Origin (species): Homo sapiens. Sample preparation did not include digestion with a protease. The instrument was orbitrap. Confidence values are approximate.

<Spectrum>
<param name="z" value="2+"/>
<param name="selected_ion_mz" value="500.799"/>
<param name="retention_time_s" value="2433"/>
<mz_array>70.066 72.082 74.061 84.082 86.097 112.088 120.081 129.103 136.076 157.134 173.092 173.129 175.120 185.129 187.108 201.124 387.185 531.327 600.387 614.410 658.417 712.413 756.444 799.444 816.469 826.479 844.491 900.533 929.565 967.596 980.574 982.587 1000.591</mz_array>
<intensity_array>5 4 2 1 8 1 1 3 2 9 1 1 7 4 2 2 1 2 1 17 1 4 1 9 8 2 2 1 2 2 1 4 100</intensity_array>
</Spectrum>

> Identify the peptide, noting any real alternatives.
1. AISDLAVRR: high

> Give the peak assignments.
72.08 [immonium V] | 86.10 [immonium L/I] | 112.09 [immonium R-17] | 157.13 [a2] | 175.12 [y1] | 185.13 [b2] | 387.19 [b4] | 614.41 [y5] | 712.41 [y6-17] | 799.44 [y7-17] | 816.47 [y7] | 826.48 [b8] | 1000.59 [prec]